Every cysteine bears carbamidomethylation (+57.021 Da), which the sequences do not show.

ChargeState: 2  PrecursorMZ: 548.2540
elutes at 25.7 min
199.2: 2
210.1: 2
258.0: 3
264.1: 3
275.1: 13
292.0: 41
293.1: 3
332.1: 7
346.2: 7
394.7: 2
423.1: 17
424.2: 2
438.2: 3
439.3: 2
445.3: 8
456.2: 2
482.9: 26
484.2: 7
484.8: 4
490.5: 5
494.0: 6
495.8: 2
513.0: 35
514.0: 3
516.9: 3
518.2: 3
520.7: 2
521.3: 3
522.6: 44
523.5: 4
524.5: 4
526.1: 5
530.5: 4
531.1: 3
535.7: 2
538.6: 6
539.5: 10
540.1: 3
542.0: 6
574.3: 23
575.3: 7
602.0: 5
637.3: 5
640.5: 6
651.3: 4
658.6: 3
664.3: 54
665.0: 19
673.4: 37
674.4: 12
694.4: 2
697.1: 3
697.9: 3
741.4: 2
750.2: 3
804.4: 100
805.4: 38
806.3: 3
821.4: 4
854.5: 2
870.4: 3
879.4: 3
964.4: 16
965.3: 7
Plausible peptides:
* MCMVEVAGAK 0.99
Molecular formula: C44H78N12O14S3
Monoisotopic mass: 1094.4923 Da
Matched intensity: 56%
Bonds covered: 7 of 9
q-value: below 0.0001
Neutral mass: 1094.493 Da
Order not shown by the fragments: G8-K10
Annotated peaks: 804.4 y8+ | 292.0 b2+ | 805.4 y8+ M+1 | 673.4 y7+ | 482.9 y9++ | 574.3 y6+ | 423.1 b3+ | 964.4 y9+ | 275.1 y3+ | 674.4 y7+ M+1 | 539.5 parent-H2O++ | 445.3 y5+ | 965.3 y9+ M+1 | 346.2 y4+ | 575.3 y6+ M+1 | 821.4 b7+ | 651.3 b5+ | 264.1 a2+ | 750.2 b6+ | 424.2 b3+ M+1

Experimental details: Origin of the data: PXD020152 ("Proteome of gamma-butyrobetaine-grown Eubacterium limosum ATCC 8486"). Organism of origin: Eubacterium limosum. Experimental condition: strain: ATCC 8486; genome: CP019962.1; material: cells; treatment: gamma-butyrobetaine as growth substrate; dose: 50 mM; medium: defined anaerobic low salt medium. Protein cleavage by trypsin. Instrument of acquisition: Orbitrap Fusion. MS2 resolution: low (0.5 m/z tolerance).